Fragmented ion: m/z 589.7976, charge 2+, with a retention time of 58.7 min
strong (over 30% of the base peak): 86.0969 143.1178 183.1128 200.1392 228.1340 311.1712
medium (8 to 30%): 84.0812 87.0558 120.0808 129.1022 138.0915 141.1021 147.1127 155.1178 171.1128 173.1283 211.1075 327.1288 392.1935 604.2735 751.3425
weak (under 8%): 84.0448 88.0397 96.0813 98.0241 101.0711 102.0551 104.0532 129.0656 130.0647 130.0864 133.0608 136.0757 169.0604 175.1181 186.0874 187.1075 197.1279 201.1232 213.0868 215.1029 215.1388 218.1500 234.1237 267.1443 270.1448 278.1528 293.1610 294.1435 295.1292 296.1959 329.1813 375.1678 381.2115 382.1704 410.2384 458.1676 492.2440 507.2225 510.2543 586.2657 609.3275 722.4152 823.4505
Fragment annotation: 147.1127 [y1+], 278.1528 [y2+], 392.1935 [y3+], 507.2225 [y4+], 604.2735 [y5+], 751.3425 [y6+], 228.1340 [b2+], 329.1813 [b3+], 129.1022 [y1-H2O+], 130.0864 [y1-NH3+], 375.1678 [y3-NH3+], 586.2657 [y5-H2O+], 211.1075 [b2-NH3+], 311.1712 [b3-H2O+], 410.2384 [b4-H2O+], 87.0558 [a1+], 200.1392 [a2+], 173.1283 [TV-CO internal], 183.1128 [TV-H2O internal], 197.1279 [LT-H2O internal], 201.1232 [TV internal], 213.0868 [PD internal], 215.1388 [LT internal], 327.1288 [PDN internal], 458.1676 [PDNM internal], 84.0812 [Imm-K-NH3], 86.0969 [Imm-L/I], 88.0397 [Imm-D], 104.0532 [Imm-M], 120.0808 [Imm-F]
Likeliest peptide: NLTVFPDNMK
Confidence: firm
Calculated mass: 1177.5801 Da
Cleavages seen: 8 of 9
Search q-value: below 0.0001
Protein match: Adenylosuccinate lyase (purB, A0A0B6ANR6)

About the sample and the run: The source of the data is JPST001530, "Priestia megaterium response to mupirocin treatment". Derived from Priestia megaterium NBRC 15308 = ATCC 14581. Sample conditions: strain: NBRC 15308 (ATCC 14581). Cleavage enzyme: trypsin. Run on Q Exactive.